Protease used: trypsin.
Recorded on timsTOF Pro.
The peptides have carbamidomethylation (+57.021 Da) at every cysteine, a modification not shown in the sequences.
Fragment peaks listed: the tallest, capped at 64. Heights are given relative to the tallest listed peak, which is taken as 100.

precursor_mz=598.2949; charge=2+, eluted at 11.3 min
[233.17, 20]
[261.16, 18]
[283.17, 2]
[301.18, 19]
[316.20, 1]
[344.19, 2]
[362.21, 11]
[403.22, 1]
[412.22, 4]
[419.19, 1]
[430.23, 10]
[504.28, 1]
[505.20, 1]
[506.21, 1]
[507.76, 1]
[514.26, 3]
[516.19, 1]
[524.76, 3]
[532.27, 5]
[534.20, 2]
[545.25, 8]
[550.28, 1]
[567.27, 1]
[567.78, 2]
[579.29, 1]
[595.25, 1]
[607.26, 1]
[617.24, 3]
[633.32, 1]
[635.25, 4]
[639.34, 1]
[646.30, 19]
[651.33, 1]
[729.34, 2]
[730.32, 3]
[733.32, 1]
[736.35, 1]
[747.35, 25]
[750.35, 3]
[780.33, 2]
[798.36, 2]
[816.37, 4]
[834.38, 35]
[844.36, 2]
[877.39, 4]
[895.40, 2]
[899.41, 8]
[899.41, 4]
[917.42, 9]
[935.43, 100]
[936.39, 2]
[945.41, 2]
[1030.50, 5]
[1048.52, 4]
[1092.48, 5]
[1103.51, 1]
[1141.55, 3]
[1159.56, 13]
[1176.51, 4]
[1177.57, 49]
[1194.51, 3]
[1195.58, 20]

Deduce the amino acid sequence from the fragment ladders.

Taking the precursor at m/z 598.2949 with its charge of 2+, we get a neutral mass of 1194.575 Da.

y ions: C-terminus first, starting mass water plus a proton (19.018):
y ion 301.18: +282.16 = a gap (residues unknown)
y ion 430.23: +129.05 = E
y ion 545.25: +115.02 = D
y ion 646.30: +101.05 = T
y ion 747.35: +101.05 = T
y ion 834.38: +87.03 = S
y ion 935.43: +101.05 = T
y ion 1048.52: +113.09 = L/I
Interval from the last y ion to the full peptide (MH+): 147.06 = F

b ions read from the N-terminal end; the starting point is a proton (1.007):
b2 261.16: +260.15 = tentatively F + L/I, order unknown
b3 362.21: +101.05 = T
b5 550.28: +188.07 = tentatively G + M, or S + T, order unknown
b6 651.33: +101.05 = T
b8 895.40: +244.07 = tentatively D + E, or M(+15.99) + P, order unknown
Interval from the last b ion to the full peptide (MH+ less H2O): 282.17 = a gap (residues unknown)

These steps get as far as FLTSTTDE(282.16 Da), leaving the gaps open. L is written for L/I.

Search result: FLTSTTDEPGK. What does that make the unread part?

PGK accounts for the 282.16 gap (calc. 282.169).
The whole peptide comes to 1194.577 Da, against 1194.575 measured.

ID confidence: 0.99
What each peak is: 301.18 is y3+ | 430.23 is y4+ | 545.25 is y5+ | 646.30 is y6+ | 747.35 is y7+ | 834.38 is y8+ | 935.43 is y9+ | 1048.52 is y10+ | 524.76 is y10++ | 261.16 is b2+ | 362.21 is b3+ | 550.28 is b5+ | 651.33 is b6+ | 895.40 is b8+ | 283.17 is y3-H2O+ | 412.22 is y4-H2O+ | 729.34 is y7-H2O+ | 730.32 is y7-NH3+ | 816.37 is y8-H2O+ | 917.42 is y9-H2O+ | 1030.50 is y10-H2O+ | 344.19 is b3-H2O+ | 532.27 is b5-H2O+ | 633.32 is b6-H2O+ | 877.39 is b8-H2O+ | 233.17 is a2+ | 1195.58 is precursor+ | 403.22 is internal LTST